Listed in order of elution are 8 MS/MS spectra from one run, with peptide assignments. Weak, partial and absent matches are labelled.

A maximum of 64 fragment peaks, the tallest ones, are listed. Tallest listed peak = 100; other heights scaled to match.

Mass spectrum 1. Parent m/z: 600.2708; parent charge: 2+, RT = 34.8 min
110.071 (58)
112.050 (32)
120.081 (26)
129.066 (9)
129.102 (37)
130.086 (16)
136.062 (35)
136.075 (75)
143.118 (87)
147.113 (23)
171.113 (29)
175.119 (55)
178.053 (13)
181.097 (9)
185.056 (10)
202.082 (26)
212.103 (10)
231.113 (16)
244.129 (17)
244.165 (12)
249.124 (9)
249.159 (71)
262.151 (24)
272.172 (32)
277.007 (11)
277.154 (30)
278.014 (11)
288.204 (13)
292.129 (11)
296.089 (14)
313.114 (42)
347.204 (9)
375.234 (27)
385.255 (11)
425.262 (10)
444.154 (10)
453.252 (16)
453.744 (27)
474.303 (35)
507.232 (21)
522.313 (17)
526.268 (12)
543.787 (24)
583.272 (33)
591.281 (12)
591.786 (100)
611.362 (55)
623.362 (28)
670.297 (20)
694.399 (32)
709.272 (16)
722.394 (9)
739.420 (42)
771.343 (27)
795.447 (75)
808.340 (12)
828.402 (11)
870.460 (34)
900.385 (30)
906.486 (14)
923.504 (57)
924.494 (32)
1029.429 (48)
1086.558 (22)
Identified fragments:
175.119 y1
347.204 y3
507.232 y4
670.297 y5
771.343 y6
900.385 y7
1029.429 y8
171.113 b2
143.118 a2
136.075 Y immonium
Matches:
#1 GIEETYC[+57.0215]TAR: 99%
Modified residues: carbamidomethylation on C7 | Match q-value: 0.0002 | Peptide ends: one end was not made by the enzyme | Residues whose order the peaks leave open: G1-I2, T8-A9

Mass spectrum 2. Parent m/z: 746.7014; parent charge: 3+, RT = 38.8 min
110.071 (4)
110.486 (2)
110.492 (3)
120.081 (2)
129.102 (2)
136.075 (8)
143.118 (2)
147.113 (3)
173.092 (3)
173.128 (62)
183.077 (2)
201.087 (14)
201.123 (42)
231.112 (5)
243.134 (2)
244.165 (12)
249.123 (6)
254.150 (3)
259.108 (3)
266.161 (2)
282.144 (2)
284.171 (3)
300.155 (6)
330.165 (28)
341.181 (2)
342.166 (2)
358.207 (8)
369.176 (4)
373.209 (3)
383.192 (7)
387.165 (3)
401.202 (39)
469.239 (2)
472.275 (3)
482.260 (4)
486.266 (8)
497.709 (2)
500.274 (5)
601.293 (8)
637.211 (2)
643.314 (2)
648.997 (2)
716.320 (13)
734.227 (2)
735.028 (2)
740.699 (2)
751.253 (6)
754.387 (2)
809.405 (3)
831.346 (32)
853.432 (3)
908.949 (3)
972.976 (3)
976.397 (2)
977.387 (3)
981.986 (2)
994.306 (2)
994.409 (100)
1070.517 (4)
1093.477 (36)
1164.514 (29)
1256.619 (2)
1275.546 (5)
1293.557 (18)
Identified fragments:
147.113 y1
284.171 y2
1070.517 y8
1256.619 y9
853.432 y13++
129.102 y1-H2O
266.161 y2-H2O
809.405 y12-NH3++
908.949 y14-NH3++
972.976 y15-NH3++
259.108 b2-H2O
387.165 b3-H2O
249.123 a2
740.699 p-H2O+++
110.071 H immonium
120.081 F immonium
Matches:
#1 EFQQAQHLK[+58.0055]AC[+57.0215]QQWLHK: 40%

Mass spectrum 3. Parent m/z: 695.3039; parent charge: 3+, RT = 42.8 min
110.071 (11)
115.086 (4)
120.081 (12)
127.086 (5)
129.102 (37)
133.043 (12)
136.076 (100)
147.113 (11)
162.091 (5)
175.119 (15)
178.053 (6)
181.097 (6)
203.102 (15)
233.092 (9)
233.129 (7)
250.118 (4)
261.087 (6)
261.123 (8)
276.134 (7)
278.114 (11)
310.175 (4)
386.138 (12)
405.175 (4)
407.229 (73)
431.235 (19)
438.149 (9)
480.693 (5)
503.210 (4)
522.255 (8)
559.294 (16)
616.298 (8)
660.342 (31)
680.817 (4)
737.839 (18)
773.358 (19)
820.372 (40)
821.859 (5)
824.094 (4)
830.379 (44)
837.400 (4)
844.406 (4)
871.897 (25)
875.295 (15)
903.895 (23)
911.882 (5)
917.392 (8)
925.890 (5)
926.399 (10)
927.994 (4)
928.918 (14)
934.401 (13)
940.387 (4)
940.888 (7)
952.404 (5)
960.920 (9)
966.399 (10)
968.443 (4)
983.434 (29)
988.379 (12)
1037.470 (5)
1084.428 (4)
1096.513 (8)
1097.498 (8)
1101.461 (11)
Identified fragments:
175.119 y1
431.235 y4
559.294 y5
660.342 y6
820.372 y7
983.434 y8
1096.513 y9
680.817 y11++
737.839 y12++
773.358 y13++
830.379 y14++
903.895 y15++
960.920 y16++
278.114 b2
875.295 b7
988.379 b8
1101.461 b9
966.399 y8-NH3
821.859 y14-NH3++
871.897 y15-CH4SO++
928.918 y16-CH4SO++
952.404 y16-NH3++
261.087 b2-NH3
1037.470 b9-CH4SO
1084.428 b9-NH3
250.118 a2
133.043 C(cam) immonium
136.076 Y immonium
Matches:
#1 YNM[+15.9949]NANEILYC[+57.0215]TQGQAR plus a sodium ion in place of a proton (+21.982 Da), site not determined: 90%

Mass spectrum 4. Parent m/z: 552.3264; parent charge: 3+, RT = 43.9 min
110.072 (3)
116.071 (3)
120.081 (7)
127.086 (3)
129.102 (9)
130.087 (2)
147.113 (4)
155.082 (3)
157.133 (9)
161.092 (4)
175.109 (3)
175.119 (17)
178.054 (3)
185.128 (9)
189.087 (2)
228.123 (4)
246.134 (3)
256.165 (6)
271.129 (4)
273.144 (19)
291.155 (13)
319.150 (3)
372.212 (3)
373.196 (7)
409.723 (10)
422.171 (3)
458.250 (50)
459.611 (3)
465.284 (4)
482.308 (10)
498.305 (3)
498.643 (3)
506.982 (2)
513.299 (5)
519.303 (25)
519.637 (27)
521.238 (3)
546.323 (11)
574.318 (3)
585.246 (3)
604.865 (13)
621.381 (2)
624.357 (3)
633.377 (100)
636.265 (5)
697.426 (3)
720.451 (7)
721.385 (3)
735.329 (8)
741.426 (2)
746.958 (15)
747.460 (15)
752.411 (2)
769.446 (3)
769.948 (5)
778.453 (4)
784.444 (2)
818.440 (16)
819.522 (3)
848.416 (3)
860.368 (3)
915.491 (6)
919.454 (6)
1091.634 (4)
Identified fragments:
175.119 y1
482.308 y4
604.865 y10++
633.377 y11++
778.453 y12++
519.303 y12+++
465.284 y4-NH3
621.381 y5-NH3
720.451 y6-NH3
819.522 y7-NH3
372.212 b2-H2O
373.196 b2-NH3
546.323 p-H2O+++
120.081 F immonium
519.637 y12+++ isotope
Matches:
#1 VK[+162.0528]GPFQVVRPPLR: 40%

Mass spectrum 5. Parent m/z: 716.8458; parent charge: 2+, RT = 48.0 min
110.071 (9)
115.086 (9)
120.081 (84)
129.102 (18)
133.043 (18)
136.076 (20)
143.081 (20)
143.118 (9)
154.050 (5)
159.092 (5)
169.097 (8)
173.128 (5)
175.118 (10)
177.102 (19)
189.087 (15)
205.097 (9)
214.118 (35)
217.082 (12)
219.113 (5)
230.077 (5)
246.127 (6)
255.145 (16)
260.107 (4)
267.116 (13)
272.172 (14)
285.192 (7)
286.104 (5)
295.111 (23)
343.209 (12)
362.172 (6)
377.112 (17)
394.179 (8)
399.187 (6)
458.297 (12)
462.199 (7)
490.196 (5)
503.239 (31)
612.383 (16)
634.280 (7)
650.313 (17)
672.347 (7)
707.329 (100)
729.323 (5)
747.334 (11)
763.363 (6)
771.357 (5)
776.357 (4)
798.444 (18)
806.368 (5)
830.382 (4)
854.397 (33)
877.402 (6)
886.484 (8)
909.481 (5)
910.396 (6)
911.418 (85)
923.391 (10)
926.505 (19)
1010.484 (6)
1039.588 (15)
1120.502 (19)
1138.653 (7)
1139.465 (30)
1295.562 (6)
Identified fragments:
634.280 y5
776.357 y7
877.402 y8
1120.502 y10
143.081 b2
214.118 b3
115.086 a2
110.071 H immonium
120.081 F immonium
159.092 W immonium
Matches:
#1 AAAVGWTAAHFTTE: 85%
Modified residues: none | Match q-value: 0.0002 | Peptide ends: one end was not made by the enzyme | Residues whose order the peaks leave open: G5-W6, H10-E14

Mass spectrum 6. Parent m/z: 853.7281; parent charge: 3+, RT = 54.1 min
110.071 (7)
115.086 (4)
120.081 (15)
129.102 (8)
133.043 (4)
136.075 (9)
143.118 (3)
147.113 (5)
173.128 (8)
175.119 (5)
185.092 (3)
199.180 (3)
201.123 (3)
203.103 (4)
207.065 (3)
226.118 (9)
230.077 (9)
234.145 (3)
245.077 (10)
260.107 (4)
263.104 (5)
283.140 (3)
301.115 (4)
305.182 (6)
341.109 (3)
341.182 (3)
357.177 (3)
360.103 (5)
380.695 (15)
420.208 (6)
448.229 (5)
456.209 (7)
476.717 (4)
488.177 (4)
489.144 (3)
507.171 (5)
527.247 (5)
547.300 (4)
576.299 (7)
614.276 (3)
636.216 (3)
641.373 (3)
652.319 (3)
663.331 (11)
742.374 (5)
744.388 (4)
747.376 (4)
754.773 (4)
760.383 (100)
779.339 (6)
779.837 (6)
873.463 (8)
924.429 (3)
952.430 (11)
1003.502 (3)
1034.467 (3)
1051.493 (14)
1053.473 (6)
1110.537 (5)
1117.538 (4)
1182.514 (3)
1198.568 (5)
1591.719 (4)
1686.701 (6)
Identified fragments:
147.113 y1
234.145 y2
305.182 y3
420.208 y4
576.299 y6
663.331 y7
760.383 y8
380.695 y8++
873.463 y9
1117.538 y11
230.077 b2
301.115 b3
952.430 b9
476.717 b9++
1051.493 b10
1198.568 b11
779.339 b14++
1686.701 b15
129.102 y1-H2O
742.374 y8-H2O
341.109 b4-NH3
488.177 b5-NH3
1034.467 b10-NH3
924.429 a9
185.092 internal PS
245.077 internal DE
263.104 internal FD
341.182 internal PSGV
360.103 internal DED
448.229 internal PHNV
456.209 internal PSGVD
489.144 internal DEDE
507.171 internal FDED
527.247 internal PSGVDA
547.300 internal PHNVV
110.071 H immonium
120.081 F immonium
779.837 b14++ isotope
Matches:
#1 NN[+0.9840]AGFPHNVVFDEDEIPSGVDASK: 75%
#2 N[+0.9840]NAGFPHNVVFDEDEIPSGVDASK: 25%
The peaks do not settle the modification site.

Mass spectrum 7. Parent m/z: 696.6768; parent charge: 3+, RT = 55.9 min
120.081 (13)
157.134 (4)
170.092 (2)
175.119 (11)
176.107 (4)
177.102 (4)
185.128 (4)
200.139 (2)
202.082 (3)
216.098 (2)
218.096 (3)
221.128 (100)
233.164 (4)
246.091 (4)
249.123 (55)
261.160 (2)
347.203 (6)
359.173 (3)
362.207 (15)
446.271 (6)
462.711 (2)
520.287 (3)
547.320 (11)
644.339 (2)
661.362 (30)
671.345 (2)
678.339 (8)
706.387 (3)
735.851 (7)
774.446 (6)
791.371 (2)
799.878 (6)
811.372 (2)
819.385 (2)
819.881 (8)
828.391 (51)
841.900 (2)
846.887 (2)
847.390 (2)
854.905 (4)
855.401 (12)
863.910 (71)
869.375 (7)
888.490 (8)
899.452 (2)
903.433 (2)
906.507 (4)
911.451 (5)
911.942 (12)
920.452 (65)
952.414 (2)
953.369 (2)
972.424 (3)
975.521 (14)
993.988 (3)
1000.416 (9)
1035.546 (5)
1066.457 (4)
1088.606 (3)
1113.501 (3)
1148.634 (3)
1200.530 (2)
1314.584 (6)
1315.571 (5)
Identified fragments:
175.119 y1
347.203 y3
446.271 y4
547.320 y5
661.362 y6
774.446 y7
888.490 y8
975.521 y9
1088.606 y10
735.851 y13++
799.878 y14++
828.391 y15++
863.910 y16++
920.452 y17++
993.988 y18++
249.123 b2
362.207 b3
869.375 b8
1000.416 b9
1113.501 b10
1200.530 b11
1314.584 b12
644.339 y6-NH3
791.371 y14-NH3++
819.385 y15-H2O++
819.881 y15-NH3++
854.905 y16-H2O++
855.401 y16-NH3++
911.451 y17-H2O++
911.942 y17-NH3++
221.128 a2
972.424 a9
157.134 internal LA-CO
185.128 internal LA
202.082 internal SN
216.098 internal NT
218.096 internal NM-CO
233.164 internal FL-CO
246.091 internal NM
261.160 internal FL
359.173 internal NML
120.081 F immonium
Matches:
#1 TFLAGQDNMLSNINTVATR and a sodium ion in place of a proton (+21.982 Da), position not fixed by the fragments: 90%

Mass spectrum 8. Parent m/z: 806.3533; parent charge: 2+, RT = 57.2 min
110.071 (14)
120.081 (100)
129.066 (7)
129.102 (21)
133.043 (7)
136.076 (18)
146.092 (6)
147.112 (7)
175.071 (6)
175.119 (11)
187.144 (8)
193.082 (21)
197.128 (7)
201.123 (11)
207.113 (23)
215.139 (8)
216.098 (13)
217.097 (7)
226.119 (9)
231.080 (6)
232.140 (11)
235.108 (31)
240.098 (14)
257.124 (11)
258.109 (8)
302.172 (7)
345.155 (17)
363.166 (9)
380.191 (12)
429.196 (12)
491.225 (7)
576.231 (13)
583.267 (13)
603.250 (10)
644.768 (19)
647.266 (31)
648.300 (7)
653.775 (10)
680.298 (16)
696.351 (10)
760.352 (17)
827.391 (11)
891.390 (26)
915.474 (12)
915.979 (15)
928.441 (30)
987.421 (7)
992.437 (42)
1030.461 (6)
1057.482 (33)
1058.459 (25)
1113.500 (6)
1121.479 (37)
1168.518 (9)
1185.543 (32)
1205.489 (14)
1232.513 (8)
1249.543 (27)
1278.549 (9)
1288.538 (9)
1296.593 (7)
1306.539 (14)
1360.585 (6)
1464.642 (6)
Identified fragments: none made
Matches: unidentified

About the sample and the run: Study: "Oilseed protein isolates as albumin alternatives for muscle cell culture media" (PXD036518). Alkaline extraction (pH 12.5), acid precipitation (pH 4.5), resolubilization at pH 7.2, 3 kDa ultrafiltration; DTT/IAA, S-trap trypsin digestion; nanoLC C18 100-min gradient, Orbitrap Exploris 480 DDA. Sample conditions: organism: Brassica napus; material: rapeseed protein isolate; extract: alkaline extraction, acid precipitation, soluble at pH 7.2, ultrafiltration 3 kDa. Digestion was done with trypsin. Fragmentation by HCD; spectra measured on Orbitrap Exploris 480.